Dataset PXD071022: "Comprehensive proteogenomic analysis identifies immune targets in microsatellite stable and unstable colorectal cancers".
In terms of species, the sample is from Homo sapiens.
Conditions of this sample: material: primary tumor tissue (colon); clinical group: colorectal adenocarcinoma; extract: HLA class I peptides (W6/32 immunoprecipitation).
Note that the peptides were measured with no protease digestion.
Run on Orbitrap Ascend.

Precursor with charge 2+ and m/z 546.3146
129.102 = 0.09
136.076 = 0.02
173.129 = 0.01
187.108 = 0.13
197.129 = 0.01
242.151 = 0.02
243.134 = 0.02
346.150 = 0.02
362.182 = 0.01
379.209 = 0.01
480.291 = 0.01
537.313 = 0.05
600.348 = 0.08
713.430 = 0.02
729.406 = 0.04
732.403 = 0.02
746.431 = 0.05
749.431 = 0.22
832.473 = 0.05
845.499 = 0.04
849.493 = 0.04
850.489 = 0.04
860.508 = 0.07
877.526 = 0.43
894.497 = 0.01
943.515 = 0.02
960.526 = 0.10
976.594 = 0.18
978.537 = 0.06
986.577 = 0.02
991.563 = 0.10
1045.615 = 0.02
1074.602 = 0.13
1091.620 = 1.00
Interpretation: DVKGRIYQL
Confidence in the match: almost certain
Next best: none in contention
Theoretical neutral mass: 1090.6135 Da
Explained intensity: 72%
Cleavages seen: 5 of 8
Species: Homo sapiens
Neutral mass: 1090.615 Da
Labelled peaks: 749.431 -> y6 | 877.526 -> y7 | 976.594 -> y8 | 832.473 -> b7 | 960.526 -> b8 | 242.151 -> y2-H2O | 243.134 -> y2-NH3 | 732.403 -> y6-NH3 | 480.291 -> y8-NH3 2+ | 187.108 -> a2 | 537.313 -> parent-H2O 2+ | 1091.620 -> parent | 136.076 -> imm. Y